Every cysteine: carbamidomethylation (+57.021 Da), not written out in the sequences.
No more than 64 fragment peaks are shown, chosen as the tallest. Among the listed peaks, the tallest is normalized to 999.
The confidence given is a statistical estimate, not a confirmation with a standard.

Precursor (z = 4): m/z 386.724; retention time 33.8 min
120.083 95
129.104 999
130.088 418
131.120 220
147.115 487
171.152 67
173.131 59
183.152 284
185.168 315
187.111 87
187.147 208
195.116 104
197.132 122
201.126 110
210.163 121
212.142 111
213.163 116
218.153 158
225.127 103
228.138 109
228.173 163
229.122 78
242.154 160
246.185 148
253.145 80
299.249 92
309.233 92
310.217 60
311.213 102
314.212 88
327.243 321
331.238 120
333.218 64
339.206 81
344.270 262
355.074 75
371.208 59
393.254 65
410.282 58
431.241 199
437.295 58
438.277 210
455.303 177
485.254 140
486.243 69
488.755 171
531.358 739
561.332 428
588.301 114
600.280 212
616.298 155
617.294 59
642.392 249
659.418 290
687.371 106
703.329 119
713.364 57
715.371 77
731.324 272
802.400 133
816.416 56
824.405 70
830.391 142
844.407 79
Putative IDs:
1) KVVQLDVRDNMVK | 99%
Mods: none
Formula: C66H118N20O20S
Bond coverage: 7 of 12
Organism: Homo sapiens
Precursor neutral mass: 1542.867 Da
Order taken from the database: K1-V2, V7-M11
Explained peaks:
129.10,y1-H2O+
130.09,y1-NH3+
147.12,y1+
210.16,b2-H2O+
228.17,b2+
246.19,y2+
299.25,a3+
309.23,b3-H2O+
310.22,b3-NH3+
327.24,b3+
371.21,int. DVR
431.24,y7++
437.30,b4-H2O+
438.28,b4-NH3+
455.30,b4+
485.25,int. VRDN
488.76,y8++

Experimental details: Organism of origin: Homo sapiens. Digestion protease: trypsin. Fragment ions were generated by HCD.